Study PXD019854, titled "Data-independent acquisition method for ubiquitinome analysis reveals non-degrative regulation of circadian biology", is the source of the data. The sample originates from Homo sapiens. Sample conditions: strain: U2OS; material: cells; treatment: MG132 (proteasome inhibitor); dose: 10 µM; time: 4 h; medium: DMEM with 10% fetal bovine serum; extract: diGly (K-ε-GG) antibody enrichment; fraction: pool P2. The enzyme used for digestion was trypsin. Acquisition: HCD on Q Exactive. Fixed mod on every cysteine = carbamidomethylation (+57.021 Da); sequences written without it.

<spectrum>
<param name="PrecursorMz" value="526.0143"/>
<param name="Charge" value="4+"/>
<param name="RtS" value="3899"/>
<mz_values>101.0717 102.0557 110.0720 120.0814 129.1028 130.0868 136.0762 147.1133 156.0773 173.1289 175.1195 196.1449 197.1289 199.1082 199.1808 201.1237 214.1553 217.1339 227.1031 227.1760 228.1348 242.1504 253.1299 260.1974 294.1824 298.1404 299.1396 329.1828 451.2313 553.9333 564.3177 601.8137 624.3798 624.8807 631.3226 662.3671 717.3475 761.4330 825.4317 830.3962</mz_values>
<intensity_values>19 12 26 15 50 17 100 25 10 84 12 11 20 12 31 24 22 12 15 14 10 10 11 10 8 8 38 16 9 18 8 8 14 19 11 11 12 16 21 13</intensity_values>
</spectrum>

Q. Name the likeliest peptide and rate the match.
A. SLQLPEACSEIK(gg)HEAFK
Probability: 99%

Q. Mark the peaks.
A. 173.1289 [a2], 129.1028 [y1-H2O], 110.0720 [immonium H], 147.1133 [y1], 201.1237 [b2], 101.0717 [immonium Q], 553.9333 [y13+++], 130.0868 [y1-NH3], 329.1828 [b3], 120.0814 [immonium F], 830.3962 [y13++], 102.0557 [immonium E], 717.3475 [y11++], 631.3226 [y5], 298.1404 [PEA internal], 294.1824 [y2], 601.8137 [y9++]